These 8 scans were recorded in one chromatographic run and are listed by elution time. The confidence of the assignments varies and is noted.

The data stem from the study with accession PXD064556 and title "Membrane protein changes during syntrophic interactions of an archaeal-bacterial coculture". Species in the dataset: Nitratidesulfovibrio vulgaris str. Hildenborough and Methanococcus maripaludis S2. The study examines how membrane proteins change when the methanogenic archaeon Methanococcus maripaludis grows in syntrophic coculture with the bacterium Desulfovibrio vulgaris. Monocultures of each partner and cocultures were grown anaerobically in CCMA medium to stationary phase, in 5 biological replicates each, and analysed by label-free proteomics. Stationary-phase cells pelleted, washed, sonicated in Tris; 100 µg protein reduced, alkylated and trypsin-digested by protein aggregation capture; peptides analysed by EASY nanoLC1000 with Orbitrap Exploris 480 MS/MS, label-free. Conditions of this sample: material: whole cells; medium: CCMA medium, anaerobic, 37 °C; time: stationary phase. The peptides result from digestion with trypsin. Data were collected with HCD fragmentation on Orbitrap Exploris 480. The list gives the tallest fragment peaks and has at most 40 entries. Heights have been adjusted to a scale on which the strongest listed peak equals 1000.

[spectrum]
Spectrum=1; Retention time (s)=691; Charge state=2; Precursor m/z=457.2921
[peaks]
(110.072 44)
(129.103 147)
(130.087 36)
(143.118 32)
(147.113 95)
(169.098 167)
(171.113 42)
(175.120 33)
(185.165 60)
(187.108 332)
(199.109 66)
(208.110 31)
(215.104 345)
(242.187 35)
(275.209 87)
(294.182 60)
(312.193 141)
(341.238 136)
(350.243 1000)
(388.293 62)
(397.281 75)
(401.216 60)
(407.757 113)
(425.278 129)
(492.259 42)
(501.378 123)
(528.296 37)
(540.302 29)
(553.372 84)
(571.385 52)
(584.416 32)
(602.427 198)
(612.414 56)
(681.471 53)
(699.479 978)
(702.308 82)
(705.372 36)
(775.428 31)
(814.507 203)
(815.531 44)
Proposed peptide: VDPTLIKK (99%)
Fragment annotation: 129.10 is y_1-H2O+, 130.09 is y_1-NH3+, 147.11 is y_1+, 171.11 is int(PT-CO), 187.11 is a_2+, 199.11 is int(PT), 215.10 is b_2+, 242.19 is int(IK), 275.21 is y_2+, 294.18 is int(PTL-H2O), 312.19 is int(PTL), 341.24 is y_6-H2O++, 350.24 is y_6++, 388.29 is y_3+, 407.76 is y_7++, 425.28 is int(PTLI), 501.38 is y_4+, 553.37 is int(PTLIK), 584.42 is y_5-H2O+, 602.43 is y_5+, 681.47 is y_6-H2O+, 699.48 is y_6+, 814.51 is y_7+

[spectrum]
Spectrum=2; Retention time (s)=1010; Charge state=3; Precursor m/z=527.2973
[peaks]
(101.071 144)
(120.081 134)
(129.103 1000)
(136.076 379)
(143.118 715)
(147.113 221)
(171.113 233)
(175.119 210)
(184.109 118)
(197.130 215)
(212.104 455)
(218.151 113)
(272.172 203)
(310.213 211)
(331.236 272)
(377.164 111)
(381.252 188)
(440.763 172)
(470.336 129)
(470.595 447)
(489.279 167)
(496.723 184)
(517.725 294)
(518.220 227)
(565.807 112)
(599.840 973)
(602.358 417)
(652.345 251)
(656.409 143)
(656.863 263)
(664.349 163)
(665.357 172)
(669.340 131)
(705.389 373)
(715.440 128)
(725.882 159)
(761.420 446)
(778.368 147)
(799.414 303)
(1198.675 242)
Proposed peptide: AVPNPESTKGEPILK (90%)
Fragment annotation: 129.10 is y_1-H2O+, 143.12 is a_2+, 147.11 is y_1+, 171.11 is b_2+, 470.34 is y_4+, 470.60 is y_13+++, 599.84 is y_11++, 656.86 is y_12++, 705.39 is y_13++, 1198.68 is y_11+

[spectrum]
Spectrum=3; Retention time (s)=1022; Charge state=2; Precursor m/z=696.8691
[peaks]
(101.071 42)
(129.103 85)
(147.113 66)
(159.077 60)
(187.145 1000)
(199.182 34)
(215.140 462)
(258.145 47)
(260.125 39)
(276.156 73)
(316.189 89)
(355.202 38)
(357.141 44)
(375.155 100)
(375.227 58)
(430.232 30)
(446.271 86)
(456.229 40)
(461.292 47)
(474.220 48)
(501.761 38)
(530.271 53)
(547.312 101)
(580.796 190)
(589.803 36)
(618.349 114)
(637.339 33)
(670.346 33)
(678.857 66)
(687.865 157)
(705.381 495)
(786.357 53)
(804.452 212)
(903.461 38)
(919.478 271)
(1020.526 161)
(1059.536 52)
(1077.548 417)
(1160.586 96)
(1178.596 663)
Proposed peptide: TLTGTDVSATAVEK (99%)
Fragment annotation: 129.10 is y_1-H2O+, 147.11 is y_1+, 159.08 is int(TG), 187.15 is a_2+, 215.14 is b_2+, 258.15 is y_2-H2O+, 260.13 is int(TGT), 276.16 is y_2+, 316.19 is b_3+, 355.20 is b_4-H2O+, 375.16 is int(TGTD), 375.23 is y_3+, 501.76 is y_10-H2O++, 530.27 is y_11-H2O++, 547.31 is y_5+, 580.80 is y_12-H2O++, 589.80 is y_12++, 618.35 is y_6+, 637.34 is y_13-H2O++, 670.35 is b_7-H2O+, 687.87 is prec-H2O++, 705.38 is y_7+, 804.45 is y_8+, 919.48 is y_9+, 1020.53 is y_10+, 1059.54 is y_11-H2O+, 1077.55 is y_11+, 1160.59 is y_12-H2O+, 1178.60 is y_12+

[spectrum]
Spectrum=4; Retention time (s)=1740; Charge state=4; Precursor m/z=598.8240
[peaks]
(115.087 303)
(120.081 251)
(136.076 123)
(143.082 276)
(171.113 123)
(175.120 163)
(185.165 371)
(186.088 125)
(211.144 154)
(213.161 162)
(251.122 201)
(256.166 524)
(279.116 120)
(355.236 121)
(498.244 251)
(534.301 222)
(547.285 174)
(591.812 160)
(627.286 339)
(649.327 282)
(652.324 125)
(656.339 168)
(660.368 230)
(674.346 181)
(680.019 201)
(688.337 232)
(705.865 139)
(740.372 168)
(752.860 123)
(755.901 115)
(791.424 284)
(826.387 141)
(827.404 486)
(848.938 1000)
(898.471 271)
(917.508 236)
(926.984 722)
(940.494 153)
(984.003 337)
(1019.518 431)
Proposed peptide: AALVANGVDASRVEVLSLEAHDR (99%)
Fragment annotation: 115.09 is a_2+, 143.08 is b_2+, 171.11 is int(VA), 175.12 is y_1+, 185.17 is int(LV-CO), 186.09 is int(AN), 213.16 is int(LV), 256.17 is b_3+, 355.24 is b_4+, 498.24 is y_4+, 627.29 is y_5+, 656.34 is y_18+++, 680.02 is y_19+++, 740.37 is y_6+, 755.90 is y_13++, 791.42 is y_14++, 827.40 is y_7+, 848.94 is y_15++, 898.47 is y_16++, 926.98 is y_17++, 940.49 is y_8+, 984.00 is y_18++, 1019.52 is y_19++

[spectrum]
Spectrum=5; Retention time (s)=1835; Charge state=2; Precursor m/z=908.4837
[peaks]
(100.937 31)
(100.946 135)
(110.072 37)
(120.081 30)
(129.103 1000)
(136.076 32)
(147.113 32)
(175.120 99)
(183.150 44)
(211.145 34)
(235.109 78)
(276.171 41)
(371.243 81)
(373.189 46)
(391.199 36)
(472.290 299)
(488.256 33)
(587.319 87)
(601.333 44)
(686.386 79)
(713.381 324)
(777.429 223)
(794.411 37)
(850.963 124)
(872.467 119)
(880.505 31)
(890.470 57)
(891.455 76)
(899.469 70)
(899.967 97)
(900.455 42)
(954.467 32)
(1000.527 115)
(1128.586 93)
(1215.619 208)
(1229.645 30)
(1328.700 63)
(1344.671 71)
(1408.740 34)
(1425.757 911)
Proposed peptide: DFKPLSQQWVDTPVR (99%)
Fragment annotation: 120.08 is immonium F, 175.12 is y_1+, 183.15 is int(PL-CO), 211.15 is int(PL), 235.11 is a_2+, 276.17 is int(FK), 371.24 is y_3+, 373.19 is b_3-H2O+, 391.20 is b_3+, 472.29 is y_4+, 488.26 is b_4+, 587.32 is y_5+, 601.33 is b_5+, 686.39 is y_6+, 713.38 is y_12++, 777.43 is y_13++, 850.96 is y_14++, 872.47 is y_7+, 899.47 is prec-H2O++, 899.97 is prec-NH3++, 1000.53 is y_8+, 1128.59 is y_9+, 1215.62 is y_10+, 1229.65 is b_10+, 1328.70 is y_11+, 1344.67 is b_11+, 1408.74 is y_12-NH3+, 1425.76 is y_12+

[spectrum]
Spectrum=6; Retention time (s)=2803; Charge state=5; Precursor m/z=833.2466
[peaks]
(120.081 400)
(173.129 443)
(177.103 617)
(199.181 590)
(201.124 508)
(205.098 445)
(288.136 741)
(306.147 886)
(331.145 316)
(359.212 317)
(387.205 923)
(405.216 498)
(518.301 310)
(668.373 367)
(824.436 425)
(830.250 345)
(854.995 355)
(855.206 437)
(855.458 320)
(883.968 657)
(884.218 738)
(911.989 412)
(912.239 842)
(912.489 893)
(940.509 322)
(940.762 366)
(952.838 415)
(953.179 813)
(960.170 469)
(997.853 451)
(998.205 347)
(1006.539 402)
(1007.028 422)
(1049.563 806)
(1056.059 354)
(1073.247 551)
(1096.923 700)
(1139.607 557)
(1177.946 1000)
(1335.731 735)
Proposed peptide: GFTVILDGAAAGVIHADKSLDVTDDMLIEVNRVWHAGKK (90%)
Fragment annotation: 120.08 is immonium F, 173.13 is int(TV-CO), 177.10 is a_2+, 201.12 is int(TV), 205.10 is b_2+, 288.14 is b_3-H2O+, 306.15 is b_3+, 387.21 is b_4-H2O+, 405.22 is b_4+, 518.30 is b_5+, 912.49 is b_19++, 1006.54 is y_17++, 1049.56 is y_28+++, 1056.06 is y_18++, 1073.25 is y_29+++, 1096.92 is y_30+++, 1139.61 is y_32+++, 1177.95 is y_33+++

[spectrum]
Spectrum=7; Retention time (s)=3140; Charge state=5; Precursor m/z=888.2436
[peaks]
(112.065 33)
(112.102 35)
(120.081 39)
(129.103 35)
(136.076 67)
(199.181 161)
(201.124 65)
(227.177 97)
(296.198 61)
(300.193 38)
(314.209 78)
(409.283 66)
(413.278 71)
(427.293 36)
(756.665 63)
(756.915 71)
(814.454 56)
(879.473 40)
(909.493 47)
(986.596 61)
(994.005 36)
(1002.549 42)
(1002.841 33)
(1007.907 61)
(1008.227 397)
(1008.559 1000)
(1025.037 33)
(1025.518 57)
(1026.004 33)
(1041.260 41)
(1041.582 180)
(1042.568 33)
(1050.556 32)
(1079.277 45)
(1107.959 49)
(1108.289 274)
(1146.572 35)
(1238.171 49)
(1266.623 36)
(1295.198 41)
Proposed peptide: ASAMDPSHVALVSMEM[Oxidation]PKDVFEEYEGDIQDIGIDLEALKK (25%); ASAMDPSHVALVSM[Oxidation]EMPKDVFEEYEGDIQDIGIDLEALKK (25%); ASAM[Oxidation]DPSHVALVSMEMPKDVFEEYEGDIQDIGIDLEALKK (10%)
These differ only in where the modification sits.
Fragment annotation for the leading candidate: 120.08 is immonium F, 129.10 is y_1-H2O+, 136.08 is immonium Y, 814.45 is y_15++, 986.60 is y_9+, 1025.04 is y_18++, 1266.62 is b_13+

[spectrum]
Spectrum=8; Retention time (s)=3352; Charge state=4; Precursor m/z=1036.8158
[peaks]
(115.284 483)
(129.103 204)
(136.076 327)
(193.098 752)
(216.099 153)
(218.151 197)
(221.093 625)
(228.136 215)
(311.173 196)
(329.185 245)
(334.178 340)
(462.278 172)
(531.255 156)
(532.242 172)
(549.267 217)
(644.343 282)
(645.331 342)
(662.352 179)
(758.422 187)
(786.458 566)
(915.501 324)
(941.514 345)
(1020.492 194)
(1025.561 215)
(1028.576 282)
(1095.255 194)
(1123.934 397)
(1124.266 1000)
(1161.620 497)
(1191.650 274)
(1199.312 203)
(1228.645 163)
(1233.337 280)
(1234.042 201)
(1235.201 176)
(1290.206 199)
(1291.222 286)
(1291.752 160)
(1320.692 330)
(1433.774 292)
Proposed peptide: GYLNTLISTELFNVLEKNNVPTHLIEYIEPNIMIAK (90%)
Fragment annotation: 129.10 is y_1-H2O+, 136.08 is immonium Y, 193.10 is a_2+, 216.10 is int(NT), 218.15 is y_2+, 221.09 is b_2+, 228.14 is int(LN), 311.17 is int(NVP), 329.19 is int(LNT), 334.18 is b_3+, 462.28 is y_4+, 531.26 is b_5-H2O+, 532.24 is b_5-NH3+, 549.27 is b_5+, 644.34 is b_6-H2O+, 645.33 is b_6-NH3+, 662.35 is b_6+, 786.46 is y_7+, 915.50 is y_8+, 941.51 is y_16++, 1025.56 is b_18++, 1028.58 is y_9+, 1123.93 is y_29+++, 1124.27 is y_29+++ 13C, 1161.62 is y_30+++, 1191.65 is y_10+, 1199.31 is y_31+++, 1290.21 is y_22++, 1320.69 is y_11+, 1433.77 is y_12+